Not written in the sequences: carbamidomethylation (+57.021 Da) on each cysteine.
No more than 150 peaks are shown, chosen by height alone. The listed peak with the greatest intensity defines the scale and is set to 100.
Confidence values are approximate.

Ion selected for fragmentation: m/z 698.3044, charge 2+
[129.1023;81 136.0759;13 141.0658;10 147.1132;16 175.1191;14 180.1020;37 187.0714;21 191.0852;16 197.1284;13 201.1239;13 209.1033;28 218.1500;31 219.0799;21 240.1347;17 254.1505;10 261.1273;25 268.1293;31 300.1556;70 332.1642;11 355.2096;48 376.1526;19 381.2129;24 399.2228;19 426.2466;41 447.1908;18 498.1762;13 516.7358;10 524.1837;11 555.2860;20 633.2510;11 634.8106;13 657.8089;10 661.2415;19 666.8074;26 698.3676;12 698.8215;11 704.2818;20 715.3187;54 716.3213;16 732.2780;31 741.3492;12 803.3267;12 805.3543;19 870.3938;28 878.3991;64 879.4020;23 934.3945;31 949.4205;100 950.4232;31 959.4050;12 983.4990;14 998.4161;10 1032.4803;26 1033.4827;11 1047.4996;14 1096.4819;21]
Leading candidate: ADLM[+15.9949]AYCEAHAK, probability 99%
Mods: oxidation on M4
Molecular formula: C58H90N16O20S2
Matched intensity: 53%
From protein: Guanine nucleotide-binding protein G(I)/G(S)/G(O) subunit gamma-2 (GNG2, P59768)
Observed mass: 1394.594 Da
Order not shown by the fragments: A1-D2, A5-Y6
Peak identities:
y1-18	129.1023
Y immonium	136.0759
y1	147.1132
b2	187.0714
int. M[+15.9949]A-28	191.0852
y2-17	201.1239
int. AH	209.1033
y2	218.1500
int. M[+15.9949]A	219.0799
int. LM[+15.9949]	261.1273
b3	300.1556
int. LM[+15.9949]A	332.1642
y3	355.2096
int. DLM[+15.9949]	376.1526
y4	426.2466
b4	447.1908
int. CEAH	498.1762
int. AYCE	524.1837
y5	555.2860
y6	715.3187
y6 M+1	716.3213
y8	949.4205
y8 M+1	950.4232

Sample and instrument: The sample derives from Homo sapiens. Conditions of this sample: clinical group: histologically normal; time: fetal; material: gut; extract: basic reversed-phase peptide fractionation; method: basic reversed-phase fractionation, LTQ Orbitrap Elite; fraction: 01. Note that fragmentation was by HCD.